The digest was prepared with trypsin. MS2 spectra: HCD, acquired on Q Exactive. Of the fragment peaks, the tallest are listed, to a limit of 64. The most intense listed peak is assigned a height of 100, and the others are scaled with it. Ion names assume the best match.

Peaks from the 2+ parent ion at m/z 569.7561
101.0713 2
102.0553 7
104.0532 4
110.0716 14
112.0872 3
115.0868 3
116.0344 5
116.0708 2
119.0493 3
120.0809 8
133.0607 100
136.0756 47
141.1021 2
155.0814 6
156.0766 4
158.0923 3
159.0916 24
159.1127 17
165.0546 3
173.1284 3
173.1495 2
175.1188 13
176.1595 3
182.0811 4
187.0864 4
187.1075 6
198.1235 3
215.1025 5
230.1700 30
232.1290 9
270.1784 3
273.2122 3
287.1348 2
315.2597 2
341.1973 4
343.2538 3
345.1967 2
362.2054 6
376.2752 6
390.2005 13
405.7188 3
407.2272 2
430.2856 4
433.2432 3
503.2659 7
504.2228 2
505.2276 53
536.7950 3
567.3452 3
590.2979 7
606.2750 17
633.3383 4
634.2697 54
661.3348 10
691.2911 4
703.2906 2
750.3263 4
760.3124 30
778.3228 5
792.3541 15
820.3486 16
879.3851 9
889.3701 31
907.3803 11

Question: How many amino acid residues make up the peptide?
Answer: Residues: 7.

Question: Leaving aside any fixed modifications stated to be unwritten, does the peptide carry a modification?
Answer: Yes. Modification(s): a TMT 6/10/11-plex tag on the N-terminus and carbamidomethylation on C1.

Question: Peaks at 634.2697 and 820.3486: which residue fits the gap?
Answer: Spacing 186.0789 -> tryptophan (W), residue mass 186.0793.

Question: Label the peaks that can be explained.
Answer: 133.0607 y(1) +N, 232.1290 y(2) +V, 390.2005 b(1) +(tmt)-C(cam), 505.2276 b(2) +D, 634.2697 b(3) +E, 820.3486 b(4) +W, 907.3803 b(5) +S, 116.0344 y(1)-NH3, 215.1025 y(2)-NH3, 889.3701 b(5)-H2O, 362.2054 a(1), 606.2750 a(3), 792.3541 a(4), 879.3851 a(5), 159.1127 int SV-CO, 187.1075 int SV, 102.0553 imm(E), 159.0916 imm(W), 230.1700 whole tag

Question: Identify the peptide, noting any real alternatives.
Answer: (tmt)-C(cam)DEWSVN
Assignment confidence: secure, 98%

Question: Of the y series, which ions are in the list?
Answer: y1 and y2.

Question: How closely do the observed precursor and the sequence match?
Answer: +1.1 ppm, based on a calculated m/z of 569.7555.